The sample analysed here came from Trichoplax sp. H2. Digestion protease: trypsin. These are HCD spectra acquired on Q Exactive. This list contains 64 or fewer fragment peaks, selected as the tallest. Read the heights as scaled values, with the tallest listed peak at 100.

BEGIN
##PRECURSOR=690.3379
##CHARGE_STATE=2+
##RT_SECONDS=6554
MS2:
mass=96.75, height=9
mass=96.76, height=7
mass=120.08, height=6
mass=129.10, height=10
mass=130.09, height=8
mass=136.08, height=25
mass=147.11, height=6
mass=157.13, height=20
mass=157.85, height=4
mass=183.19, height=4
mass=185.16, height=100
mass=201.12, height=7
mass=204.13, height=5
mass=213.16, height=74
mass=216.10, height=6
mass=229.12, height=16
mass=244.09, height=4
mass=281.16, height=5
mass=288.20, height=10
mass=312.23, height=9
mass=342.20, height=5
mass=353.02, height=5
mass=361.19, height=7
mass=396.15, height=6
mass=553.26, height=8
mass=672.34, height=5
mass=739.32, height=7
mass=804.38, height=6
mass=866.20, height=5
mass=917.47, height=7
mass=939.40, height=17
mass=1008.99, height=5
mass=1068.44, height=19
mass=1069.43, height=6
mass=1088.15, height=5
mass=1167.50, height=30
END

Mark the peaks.
  129.10 y1-H2O
  130.09 y1-NH3
  136.08 imm. Y
  147.11 y1
  185.16 a2
  201.12 internal VE-CO
  213.16 b2
  216.10 internal NE-CO
  229.12 internal VE
  244.09 internal NE
  312.23 b3
  342.20 internal IVE
  553.26 y4
  739.32 y6
  939.40 y8
  1068.44 y9
  1167.50 y10

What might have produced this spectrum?
- VIVEEAADNEYK [very high]

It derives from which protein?
SH3 domain-containing protein (TRIADDRAFT_56499, B3RYB4, Trichoplax adhaerens), residues 197 to 208.